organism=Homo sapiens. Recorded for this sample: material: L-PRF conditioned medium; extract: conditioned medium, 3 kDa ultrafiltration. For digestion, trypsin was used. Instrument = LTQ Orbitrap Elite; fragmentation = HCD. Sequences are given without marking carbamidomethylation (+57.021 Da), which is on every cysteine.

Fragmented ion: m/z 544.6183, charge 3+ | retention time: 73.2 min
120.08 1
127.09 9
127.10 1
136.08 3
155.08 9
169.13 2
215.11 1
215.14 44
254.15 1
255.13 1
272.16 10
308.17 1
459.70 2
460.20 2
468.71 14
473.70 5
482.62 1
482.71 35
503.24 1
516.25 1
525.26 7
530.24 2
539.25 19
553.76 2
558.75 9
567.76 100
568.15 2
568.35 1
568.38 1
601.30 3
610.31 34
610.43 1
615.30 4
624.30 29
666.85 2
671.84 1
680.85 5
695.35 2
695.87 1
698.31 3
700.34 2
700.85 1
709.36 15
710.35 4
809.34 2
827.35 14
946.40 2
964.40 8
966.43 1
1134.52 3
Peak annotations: b10²⁺ = 567.76; y2 = 215.14; b8²⁺ = 482.71; b11²⁺ = 624.30; b9²⁺ = 539.25; b13²⁺ = 709.36; b7 = 827.35; y3 = 272.16; b10-H2O²⁺ = 558.75; internal GP = 155.08; internal GP-CO = 127.09; b8 = 964.40; b12²⁺ = 680.85; b8-H2O²⁺ = 473.70; b11-H2O²⁺ = 615.30; b10 = 1134.52; b6 = 698.31; b7-H2O = 809.34; b8-H2O = 946.40; b9-H2O²⁺ = 530.24; b12-H2O²⁺ = 671.84; y3-H2O = 254.15
Proposed peptide: ERGPEEEHLGILGPV
Posterior probability: 99%
Chemical formula: C71H114N20O24
Protein: Ceruloplasmin (CP, P00450)
Precursor neutral mass: 1630.833 Da
Stretches of unproven order: E1-E6, P14-V15